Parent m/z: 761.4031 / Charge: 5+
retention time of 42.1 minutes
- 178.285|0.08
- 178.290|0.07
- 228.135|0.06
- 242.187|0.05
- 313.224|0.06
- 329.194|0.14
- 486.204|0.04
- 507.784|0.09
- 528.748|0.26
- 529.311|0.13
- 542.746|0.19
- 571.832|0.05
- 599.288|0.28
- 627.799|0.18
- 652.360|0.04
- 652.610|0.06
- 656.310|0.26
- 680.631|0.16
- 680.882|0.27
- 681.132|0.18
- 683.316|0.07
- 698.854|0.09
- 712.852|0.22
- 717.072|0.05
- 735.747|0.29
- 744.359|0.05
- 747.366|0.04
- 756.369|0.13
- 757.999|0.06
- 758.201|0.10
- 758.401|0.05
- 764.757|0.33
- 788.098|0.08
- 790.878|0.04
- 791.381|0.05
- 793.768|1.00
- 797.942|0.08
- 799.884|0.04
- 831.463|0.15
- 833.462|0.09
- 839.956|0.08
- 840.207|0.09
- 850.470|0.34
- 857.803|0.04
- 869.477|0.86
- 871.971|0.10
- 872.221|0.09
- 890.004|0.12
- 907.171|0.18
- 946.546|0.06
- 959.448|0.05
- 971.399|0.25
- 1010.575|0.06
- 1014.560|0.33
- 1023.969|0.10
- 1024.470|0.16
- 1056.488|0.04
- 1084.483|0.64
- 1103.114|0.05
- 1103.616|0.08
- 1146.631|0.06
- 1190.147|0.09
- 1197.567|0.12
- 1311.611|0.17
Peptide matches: {"DGFQSNHAGGILGGISSGQQIIAHMALKPTSSITVPGR": "90%"}
Elemental formula: C164H268N50O52S | Monoisotopic mass: 3801.9584 Da | Precursor error: +5.4 ppm | Backbone bonds with an ion: 17 of 37 | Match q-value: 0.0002 | Protein: Chorismate synthase (aroC, P63610) | Residues: 266-303 | Species: Escherichia coli | Stretches of unproven order: D1-G10, G18-Q19, H24-L27, P29-I33, T34-V35, P36-R38
Peaks accounted for:
329.194 y3
529.311 y5
1014.560 y10
507.784 y10^2
571.832 y11^2
797.942 y15^2
833.462 y16^2
890.004 y17^2
946.546 y18^2
1010.575 y19^2
1103.114 y21^2
735.747 y21^3
1146.631 y22^2
764.757 y22^3
1190.147 y23^2
793.768 y23^3
831.463 y24^3
850.470 y25^3
869.477 y26^3
907.171 y27^3
971.399 b10
486.204 b10^2
1084.483 b11
542.746 b11^2
1197.567 b12
599.288 b12^2
627.799 b13^2
1311.611 b14
656.310 b14^2
712.852 b15^2
756.369 b16^2
799.884 b17^2
747.366 b16-18^2
790.878 b17-18^2
1056.488 a11
757.999 prec-17^5
228.135 internal GGI
242.187 internal LK
313.224 internal ALK
758.201 prec-17^5 13C
758.401 prec-17^5 13C2
791.381 b17-18^2 13C
1103.616 y21^2 13C

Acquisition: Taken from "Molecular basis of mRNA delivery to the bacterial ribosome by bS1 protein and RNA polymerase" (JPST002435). Origin (species): Escherichia coli. Sample conditions: fraction: peptide SEC fraction 6. Protease: trypsin. Precursors were fragmented using HCD; instrument: Orbitrap Fusion Lumos.